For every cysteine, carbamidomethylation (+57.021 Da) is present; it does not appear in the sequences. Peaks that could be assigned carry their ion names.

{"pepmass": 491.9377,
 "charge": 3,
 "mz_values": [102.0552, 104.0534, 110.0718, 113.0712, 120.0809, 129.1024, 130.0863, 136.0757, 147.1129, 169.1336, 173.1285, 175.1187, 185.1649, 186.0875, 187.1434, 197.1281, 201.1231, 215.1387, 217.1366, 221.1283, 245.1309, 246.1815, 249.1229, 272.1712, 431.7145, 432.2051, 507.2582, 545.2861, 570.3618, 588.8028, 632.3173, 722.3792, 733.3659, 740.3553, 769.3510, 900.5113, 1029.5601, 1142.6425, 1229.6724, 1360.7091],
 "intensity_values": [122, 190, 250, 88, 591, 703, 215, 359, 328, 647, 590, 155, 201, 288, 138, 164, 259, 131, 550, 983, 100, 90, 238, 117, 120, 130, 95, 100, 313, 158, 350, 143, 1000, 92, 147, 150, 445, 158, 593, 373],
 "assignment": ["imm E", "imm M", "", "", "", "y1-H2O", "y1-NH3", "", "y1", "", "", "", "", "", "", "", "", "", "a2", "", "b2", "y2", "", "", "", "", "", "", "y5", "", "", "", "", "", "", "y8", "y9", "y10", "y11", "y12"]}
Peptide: IMSIEDSKPVQVK (very high)
PTMs: none | Chemical formula: C64H112N16O21S | Theoretical neutral mass: 1472.7909 Da | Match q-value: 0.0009 | Protein match: Calponin-homology (CH) domain-containing protein (NEMVEDRAFT_v1g240553, A7RTE6) | Location: 914-926 | Taxon: Nematostella vectensis | Order not shown by the fragments: D6-K8, P9-Q11

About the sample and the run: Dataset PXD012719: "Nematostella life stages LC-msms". Sample: Nematostella vectensis. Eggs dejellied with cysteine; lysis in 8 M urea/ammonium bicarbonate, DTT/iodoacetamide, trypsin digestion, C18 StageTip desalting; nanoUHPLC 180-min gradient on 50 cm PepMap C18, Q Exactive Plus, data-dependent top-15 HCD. The proteins underwent trypsin digestion. Charge deconvolution was applied to those fragments whose charge was readable.